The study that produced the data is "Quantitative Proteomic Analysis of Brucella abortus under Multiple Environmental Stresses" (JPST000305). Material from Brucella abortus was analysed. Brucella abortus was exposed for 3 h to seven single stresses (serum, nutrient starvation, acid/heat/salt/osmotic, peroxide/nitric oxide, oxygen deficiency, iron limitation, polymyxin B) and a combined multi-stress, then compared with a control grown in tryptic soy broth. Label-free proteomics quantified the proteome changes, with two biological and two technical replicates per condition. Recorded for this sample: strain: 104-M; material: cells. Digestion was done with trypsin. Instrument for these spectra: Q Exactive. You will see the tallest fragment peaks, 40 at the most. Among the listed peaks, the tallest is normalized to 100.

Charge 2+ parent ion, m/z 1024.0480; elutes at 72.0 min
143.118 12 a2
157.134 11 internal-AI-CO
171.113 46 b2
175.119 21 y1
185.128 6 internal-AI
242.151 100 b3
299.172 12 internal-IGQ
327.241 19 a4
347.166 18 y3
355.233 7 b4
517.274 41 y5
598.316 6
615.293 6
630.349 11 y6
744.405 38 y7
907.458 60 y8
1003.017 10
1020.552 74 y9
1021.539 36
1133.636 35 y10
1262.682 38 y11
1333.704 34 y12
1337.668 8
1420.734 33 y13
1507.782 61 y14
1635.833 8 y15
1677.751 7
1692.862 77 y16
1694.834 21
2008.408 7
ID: AVAIGQSSAEILYNLGLGDR [almost certain]
Calculated mass: 2046.0746 Da
Intensity explained: 88%
Bond coverage: 16 of 19
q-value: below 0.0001
Organism: Brucella abortus
Residues the ladder does not order: A1-V2, G16-L17, G18-D19